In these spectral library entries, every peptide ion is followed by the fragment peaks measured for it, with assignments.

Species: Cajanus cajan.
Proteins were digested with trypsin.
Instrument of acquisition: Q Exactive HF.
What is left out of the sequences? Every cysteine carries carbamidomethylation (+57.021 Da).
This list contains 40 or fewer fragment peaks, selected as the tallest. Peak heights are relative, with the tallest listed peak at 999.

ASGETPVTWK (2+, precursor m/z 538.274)
130.086	87	y1-NH3
131.082	276	a2
141.066	140	b2-H2O
145.061	118	int SG
147.113	183	y1
153.066	61	?
159.076	249	b2
159.092	67	immonium W
169.133	107	int PV-CO
187.072	186	int GE
197.129	102	int PV
198.087	211	b3-H2O
213.087	94	int ET-H2O
222.175	72	?
222.189	94	?
231.097	80	int ET
260.139	107	int TW-CO
270.108	57	int GET-H2O
274.103	116	int SGE
280.165	146	int TPV-H2O
288.118	95	int GET
288.134	136	int TW
298.176	259	int TPV
315.684	98	y5²⁺
333.192	403	y2
381.212	70	?
399.224	82	int TPVT
434.240	651	y3
456.262	67	?
484.257	77	int PVTW
533.308	115	y4
612.351	69	y5-H2O
630.361	999	y5
713.398	68	y6-H2O
731.409	457	y6
842.440	62	y7-H2O
860.450	90	y7
899.461	84	y8-H2O
917.473	444	y8
1004.503	117	y9
Chance of being right: 99%

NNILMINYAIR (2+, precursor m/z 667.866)
136.076	47	immonium Y
144.066	215	?
158.093	82	y1-NH3
175.119	274	y1
184.072	148	?
189.087	283	?
195.040	99	?
199.072	343	?
201.124	165	?
212.067	222	b2-NH3
217.082	185	?
217.137	29	?
221.129	99	?
229.094	550	b2
297.155	43	?
302.580	82	?
305.161	119	?
308.125	29	?
314.099	483	?
322.187	42	?
325.151	80	b3-NH3
332.109	553	?
342.177	230	b3
376.199	43	?
393.225	169	?
417.198	40	?
445.194	82	?
464.262	641	?
559.333	27	?
577.346	999	?
619.322	33	y5-NH3
636.346	136	y5
690.430	349	?
749.433	213	y6
805.457	453	?
880.472	512	y7
993.555	773	y8
1003.541	29	?
1021.531	305	?
1106.638	134	y9
Chance of being right: 99%

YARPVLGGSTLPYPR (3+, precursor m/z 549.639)
136.076	137	immonium Y
153.066	38	?
169.133	46	int PV-CO
171.077	28	?
175.119	79	y1
197.129	34	int PV
212.139	30	?
222.462	57	?
233.129	89	int PY-CO
255.145	188	y2-NH3
261.124	57	int PY
266.647	79	y4²⁺
270.181	32	int VLG
272.172	157	y2
280.171	30	?
299.138	29	?
391.208	70	b3
435.235	70	y3
515.261	30	y4-NH3
532.288	999	y4
559.336	50	a5
587.330	126	b5
614.331	29	?
615.333	40	?
645.372	97	y5
672.420	51	a6
700.413	106	b6
746.419	50	y6
757.435	66	b7
786.462	41	a8
814.457	133	b8
873.494	46	a9
883.476	92	b9-H2O
901.491	51	b9
947.496	44	y9
958.511	38	?
974.542	152	a10
984.526	189	b10-H2O
1002.537	91	b10
1087.625	54	?
Chance of being right: 99%

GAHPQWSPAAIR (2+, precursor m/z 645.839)
143.081	269	?
173.128	107	?
175.119	125	y1
185.129	129	?
189.123	70	?
199.180	73	?
201.123	106	?
203.066	84	?
211.144	174	?
223.740	128	?
226.119	118	?
227.175	118	?
229.118	95	?
230.114	103	?
248.114	371	b3-H2O
256.093	86	?
256.165	75	int AAI
266.125	361	b3
274.103	152	?
288.155	70	?
316.150	271	?
327.130	350	?
345.140	999	?
359.192	93	?
369.175	72	?
387.187	270	?
412.220	187	?
413.203	289	?
430.229	588	?
440.214	263	?
458.224	551	?
500.270	120	?
526.285	73	?
527.329	98	y5
553.297	74	?
571.307	85	?
614.361	100	y6
800.440	270	y7
928.500	119	y8
1025.552	967	y9
Chance of being right: 99%

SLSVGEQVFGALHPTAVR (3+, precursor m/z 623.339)
141.102	415	?
143.118	284	int AV-CO
159.092	200	?
159.113	319	?
171.113	139	int AV
173.128	999	a2
175.119	281	y1
185.165	189	?
187.071	161	int GE
201.123	377	b2
253.093	122	?
270.145	359	b3-H2O
272.176	160	?
288.155	149	b3
304.162	164	?
315.130	305	int GEQ
331.143	185	?
409.219	132	?
414.198	132	int VGEQ
508.288	218	?
517.771	354	?
534.801	151	y10²⁺
543.325	777	y5
637.329	259	?
647.337	174	?
680.384	405	y6
708.367	560	?
741.398	137	y14²⁺
762.363	204	?
793.468	225	y7
807.435	405	?
864.505	132	y8
877.391	206	?
878.474	240	?
921.526	639	y9
937.486	229	?
1034.533	232	?
1068.594	863	y10
1101.478	117	?
1167.663	246	y11
Chance of being right: 99%